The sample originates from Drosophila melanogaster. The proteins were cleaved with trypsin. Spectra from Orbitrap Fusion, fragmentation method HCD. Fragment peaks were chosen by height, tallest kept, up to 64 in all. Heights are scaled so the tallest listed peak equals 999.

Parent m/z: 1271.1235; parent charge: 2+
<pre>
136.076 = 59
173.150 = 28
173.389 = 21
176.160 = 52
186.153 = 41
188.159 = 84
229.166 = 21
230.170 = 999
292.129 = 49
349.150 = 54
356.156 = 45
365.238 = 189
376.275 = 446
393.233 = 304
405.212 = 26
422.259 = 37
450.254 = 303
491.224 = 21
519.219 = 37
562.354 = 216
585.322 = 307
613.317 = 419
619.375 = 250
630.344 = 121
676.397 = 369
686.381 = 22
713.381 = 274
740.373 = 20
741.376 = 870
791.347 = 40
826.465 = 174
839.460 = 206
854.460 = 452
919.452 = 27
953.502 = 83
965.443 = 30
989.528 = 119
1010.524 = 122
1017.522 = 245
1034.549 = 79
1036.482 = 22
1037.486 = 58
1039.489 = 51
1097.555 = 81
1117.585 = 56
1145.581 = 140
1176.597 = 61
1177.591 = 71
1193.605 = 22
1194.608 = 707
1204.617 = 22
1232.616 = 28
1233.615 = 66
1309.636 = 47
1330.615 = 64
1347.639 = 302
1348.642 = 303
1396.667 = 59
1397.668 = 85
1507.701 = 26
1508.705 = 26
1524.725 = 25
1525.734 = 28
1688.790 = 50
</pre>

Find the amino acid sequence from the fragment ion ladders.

The 2+ precursor at m/z 1271.1235 corresponds to a neutral mass of 2540.232 Da.

y series, read from the C-terminus, starting from water plus a proton (19.018):
y1 376.275: +357.257 = K(+229.16)
y2 562.354: +186.079 = W
y3 619.375: +57.021 = G
y4 676.397: +57.022 = G
y5 839.460: +163.063 = Y
y6 953.502: +114.042 = N
y7 1010.524: +57.022 = G
y8 1097.555: +87.031 = S
y9 1194.608: +97.053 = P
y10 1309.636: +115.028 = D
y11 1396.667: +87.031 = S
y12 1524.725: +128.058 = Q
Subtracting the last y ion from MH+: 1016.51 = residues left unassigned

b series, read from the N-terminus, beginning at a proton (1.007):
b1 393.233: +392.226 = Y with the terminal +229.16
b2 450.254: +57.021 = G
b3 613.317: +163.063 = Y
b4 741.376: +128.059 = Q
b5 854.460: +113.084 = L/I
b6 1017.522: +163.062 = Y
b7 1145.581: +128.059 = Q
b8 1232.616: +87.035 = S
b9 1347.639: +115.023 = D

The assignment is [TMT6plex]-YGYQLYQSDPSGNYGGWK[TMT6plex], and calculation gives its mass as 2540.238 Da. The mass differences alone cannot distinguish L from I.

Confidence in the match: 99%
What each peak is: 376.28 is y1 | 562.35 is y2 | 619.38 is y3 | 676.40 is y4 | 839.46 is y5 | 953.50 is y6 | 1010.52 is y7 | 1097.56 is y8 | 1194.61 is y9 | 1309.64 is y10 | 1396.67 is y11 | 1524.73 is y12 | 393.23 is b1 | 450.25 is b2 | 613.32 is b3 | 741.38 is b4 | 854.46 is b5 | 1017.52 is b6 | 1145.58 is b7 | 1232.62 is b8 | 1347.64 is b9 | 1176.60 is y9-H2O | 1177.59 is y9-NH3 | 1507.70 is y12-NH3 | 1037.49 is y16-H2O 2+ | 1330.62 is b9-NH3 | 365.24 is a1 | 422.26 is a2 | 585.32 is a3 | 713.38 is a4 | 826.47 is a5 | 989.53 is a6 | 1117.59 is a7 | 1204.62 is a8 | 292.13 is internal YQ | 349.15 is internal GYQ | 356.16 is internal PSGN | 405.21 is internal YQL | 519.22 is internal PSGNY | 136.08 is imm. Y | 230.17 is cleaved tag | 1348.64 is b9 13C | 1397.67 is y11 13C | 1508.71 is y12-NH3 13C | 1525.73 is y12 13C